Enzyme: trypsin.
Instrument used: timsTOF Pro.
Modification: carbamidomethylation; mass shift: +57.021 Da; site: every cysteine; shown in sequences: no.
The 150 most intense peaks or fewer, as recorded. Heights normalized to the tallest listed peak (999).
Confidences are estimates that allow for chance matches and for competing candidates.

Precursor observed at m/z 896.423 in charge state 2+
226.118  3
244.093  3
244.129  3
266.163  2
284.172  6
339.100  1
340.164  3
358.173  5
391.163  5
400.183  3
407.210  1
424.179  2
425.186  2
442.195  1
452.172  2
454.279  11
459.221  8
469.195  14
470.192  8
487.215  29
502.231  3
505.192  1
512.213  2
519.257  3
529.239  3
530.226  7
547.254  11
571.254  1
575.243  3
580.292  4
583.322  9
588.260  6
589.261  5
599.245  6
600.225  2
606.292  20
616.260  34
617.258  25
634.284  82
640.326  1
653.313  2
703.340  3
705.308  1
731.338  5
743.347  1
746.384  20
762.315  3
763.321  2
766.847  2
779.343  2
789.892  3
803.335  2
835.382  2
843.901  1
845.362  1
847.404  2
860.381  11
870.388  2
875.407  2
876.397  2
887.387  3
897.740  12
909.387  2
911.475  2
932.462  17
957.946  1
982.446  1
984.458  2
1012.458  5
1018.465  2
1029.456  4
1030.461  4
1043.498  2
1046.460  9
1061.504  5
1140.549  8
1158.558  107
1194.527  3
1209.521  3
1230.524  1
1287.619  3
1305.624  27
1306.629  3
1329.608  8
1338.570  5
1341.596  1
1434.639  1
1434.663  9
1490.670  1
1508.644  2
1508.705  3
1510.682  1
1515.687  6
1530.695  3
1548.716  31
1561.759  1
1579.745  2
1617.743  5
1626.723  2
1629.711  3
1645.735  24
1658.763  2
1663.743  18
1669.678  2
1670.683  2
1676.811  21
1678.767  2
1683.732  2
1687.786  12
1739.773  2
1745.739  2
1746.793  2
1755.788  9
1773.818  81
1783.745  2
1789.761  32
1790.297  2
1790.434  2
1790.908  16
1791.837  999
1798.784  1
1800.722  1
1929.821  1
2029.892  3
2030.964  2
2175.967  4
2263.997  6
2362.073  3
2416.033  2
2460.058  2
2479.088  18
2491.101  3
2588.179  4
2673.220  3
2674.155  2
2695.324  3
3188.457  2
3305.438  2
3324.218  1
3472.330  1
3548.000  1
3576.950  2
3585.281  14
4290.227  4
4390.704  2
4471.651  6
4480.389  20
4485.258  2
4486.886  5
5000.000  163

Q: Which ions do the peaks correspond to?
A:
- 226.118: b2-H2O
- 244.129: b2
- 266.163: y2-H2O
- 284.172: y2
- 340.164: b3-H2O
- 358.173: b3
- 391.163: int. NEF
- 454.279: y4
- 459.221: a4
- 470.192: b4-NH3
- 487.215: b4
- 519.257: int. KNEF
- 583.322: y5
- 606.292: a5
- 634.284: b5
- 653.313: y10(2+)
- 703.340: a6
- 731.338: b6
- 746.384: y6
- 762.315: int. PEWYEG
- 763.321: int. PEWYEG M+1
- 860.381: b7
- 932.462: y7
- 1018.465: a8
- 1043.498: y8-H2O
- 1046.460: b8
- 1061.504: y8
- 1140.549: y9-H2O
- 1158.558: y9
- 1209.521: b9
- 1287.619: y10-H2O
- 1305.624: y10
- 1306.629: y10 M+1
- 1338.570: b10
- 1434.663: y11
- 1490.670: b12-H2O
- 1530.695: y12-H2O
- 1548.716: y12
- 1617.743: a13
- 1645.735: b13
- 1676.811: y13
- 1791.837: p

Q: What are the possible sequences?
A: DKNEFPEWYEGLHK
Conf.: 99%

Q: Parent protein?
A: EF-hand domain-containing protein (XAT740_LOCUS8623, A0A814AH59, Adineta ricciae), residues 102 to 115 (other genes whose proteins hold it: 2).

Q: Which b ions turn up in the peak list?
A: b2, b3, b4, b5, b6, b7, b8, b9, b10 and b13.